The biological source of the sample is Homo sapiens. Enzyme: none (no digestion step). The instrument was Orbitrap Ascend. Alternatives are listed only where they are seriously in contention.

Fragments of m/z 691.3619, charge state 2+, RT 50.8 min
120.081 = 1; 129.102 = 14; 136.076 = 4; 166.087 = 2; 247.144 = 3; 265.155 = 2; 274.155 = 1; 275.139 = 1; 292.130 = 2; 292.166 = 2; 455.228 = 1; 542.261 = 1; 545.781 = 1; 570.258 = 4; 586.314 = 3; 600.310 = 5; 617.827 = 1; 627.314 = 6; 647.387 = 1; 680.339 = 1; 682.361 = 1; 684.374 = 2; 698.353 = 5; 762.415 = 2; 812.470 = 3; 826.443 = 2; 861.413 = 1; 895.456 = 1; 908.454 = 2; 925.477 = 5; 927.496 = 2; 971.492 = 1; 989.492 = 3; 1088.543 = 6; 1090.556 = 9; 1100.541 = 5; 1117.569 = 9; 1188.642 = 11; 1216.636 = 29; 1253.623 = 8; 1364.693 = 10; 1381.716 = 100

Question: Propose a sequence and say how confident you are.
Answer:
* KYYDKKYQVF	high, 99%

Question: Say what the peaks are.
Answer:
120.081  immonium F
136.076  immonium Y
166.087  y1
247.144  y2-H2O
265.155  y2
274.155  b2-H2O
275.139  b2-NH3
292.166  b2
455.228  b3
542.261  a4
545.781  y8^2
570.258  b4
600.310  b9-NH3^2
627.314  y9^2
680.339  b5-H2O
682.361  parent-H2O^2
684.374  y5
698.353  b5
812.470  y6
826.443  b6
927.496  y7
971.492  b7-H2O
1090.556  y8
1100.541  b8-NH3
1117.569  b8
1188.642  a9
1216.636  b9
1253.623  y9
1381.716  parent

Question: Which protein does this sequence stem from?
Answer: FGGY carbohydrate kinase domain-containing protein (FGGY, Q96C11), residues 525 to 534.

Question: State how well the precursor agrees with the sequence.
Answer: +1.1 ppm, based on a calculated m/z of 691.3612.